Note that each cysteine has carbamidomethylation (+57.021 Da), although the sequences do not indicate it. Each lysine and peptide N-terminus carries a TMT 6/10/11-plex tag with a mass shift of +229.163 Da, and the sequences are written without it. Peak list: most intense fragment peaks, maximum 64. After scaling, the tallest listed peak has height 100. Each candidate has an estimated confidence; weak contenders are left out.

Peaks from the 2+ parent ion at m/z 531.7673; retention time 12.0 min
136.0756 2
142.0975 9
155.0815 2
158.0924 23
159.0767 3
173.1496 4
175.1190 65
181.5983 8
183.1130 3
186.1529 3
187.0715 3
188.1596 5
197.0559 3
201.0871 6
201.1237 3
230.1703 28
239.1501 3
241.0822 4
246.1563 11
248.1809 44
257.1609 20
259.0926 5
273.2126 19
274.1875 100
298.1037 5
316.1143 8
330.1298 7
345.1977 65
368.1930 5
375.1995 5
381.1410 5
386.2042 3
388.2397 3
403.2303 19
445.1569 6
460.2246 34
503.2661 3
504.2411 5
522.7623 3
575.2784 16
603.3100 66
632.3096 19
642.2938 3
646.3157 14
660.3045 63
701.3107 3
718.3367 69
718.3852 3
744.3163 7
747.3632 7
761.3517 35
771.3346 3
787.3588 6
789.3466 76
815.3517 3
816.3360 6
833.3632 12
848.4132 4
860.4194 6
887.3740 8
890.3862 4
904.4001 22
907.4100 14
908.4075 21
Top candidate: DDAEEVR
Match confidence: 65%
Neutral mass: 1061.520 Da
Fragment annotation: 158.0924 (y1-NH3) | 159.0767 (internal DA-CO) | 175.1190 (y1) | 187.0715 (internal DA) | 201.0871 (internal AE) | 230.1703 (whole tag) | 241.0822 (internal EE-H2O) | 257.1609 (y2-NH3) | 259.0926 (internal EE) | 274.1875 (y2) | 298.1037 (internal DAE-H2O) | 316.1143 (internal DAE) | 330.1298 (internal AEE) | 345.1977 (b1) | 386.2042 (y3-NH3) | 403.2303 (y3) | 445.1569 (internal DAEE) | 460.2246 (b2) | 503.2661 (a3) | 522.7623 (parent-H2O++) | 603.3100 (y5) | 632.3096 (a4) | 642.2938 (b4-H2O) | 660.3045 (b4) | 701.3107 (y6-NH3) | 718.3367 (y6) | 761.3517 (a5) | 771.3346 (b5-H2O) | 789.3466 (b5)

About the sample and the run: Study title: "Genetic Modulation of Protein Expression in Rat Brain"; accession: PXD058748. Derived from Rattus norvegicus. Proteins were proteolysed with trypsin. Spectra were acquired by HCD fragmentation; the instrument was Orbitrap Fusion.